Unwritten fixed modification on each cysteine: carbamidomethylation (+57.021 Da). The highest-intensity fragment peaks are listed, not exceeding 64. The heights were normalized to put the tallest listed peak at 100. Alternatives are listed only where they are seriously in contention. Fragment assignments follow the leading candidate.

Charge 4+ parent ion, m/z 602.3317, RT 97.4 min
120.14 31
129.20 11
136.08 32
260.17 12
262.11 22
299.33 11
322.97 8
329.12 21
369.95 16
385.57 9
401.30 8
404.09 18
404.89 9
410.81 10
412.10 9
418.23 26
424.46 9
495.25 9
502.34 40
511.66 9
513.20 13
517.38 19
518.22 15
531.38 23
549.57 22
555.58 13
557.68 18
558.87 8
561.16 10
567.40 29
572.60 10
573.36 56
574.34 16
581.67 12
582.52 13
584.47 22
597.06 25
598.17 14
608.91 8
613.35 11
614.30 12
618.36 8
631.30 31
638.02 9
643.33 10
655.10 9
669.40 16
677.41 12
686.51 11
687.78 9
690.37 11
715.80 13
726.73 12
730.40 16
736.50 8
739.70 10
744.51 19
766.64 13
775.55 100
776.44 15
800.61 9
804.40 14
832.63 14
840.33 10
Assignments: 120.14: imm. F; 260.17: y2; 299.33: b3 or b7(2+); 531.38: y5; 669.40: y12(2+); 744.51: b8; 775.55: y14(2+)
Call: IQGIGAGFIPDNLHTDILDGVLK
Est. probability: 0.99
Chemical formula: C109H176N28O33 | Error: +0.9 ppm | Explained intensity: 20% | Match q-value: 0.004 | Residues the ladder does not order: I1-F8, P10-D11, N12-L18, D19-V21, L22-K23

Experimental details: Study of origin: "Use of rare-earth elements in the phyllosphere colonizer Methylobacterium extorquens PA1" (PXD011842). Sampled organism(s): Methylorubrum extorquens PA1. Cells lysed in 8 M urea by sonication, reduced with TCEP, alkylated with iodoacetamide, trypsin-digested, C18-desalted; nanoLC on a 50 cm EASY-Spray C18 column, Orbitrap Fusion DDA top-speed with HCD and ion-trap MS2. Recorded for this sample: strain: PA1; material: bacterial cells; setting: in planta (Arabidopsis thaliana phyllosphere). For digestion, trypsin was used. Peptides were fragmented with HCD and the spectra were recorded on Orbitrap Fusion. Fragment tolerance: 0.5 m/z.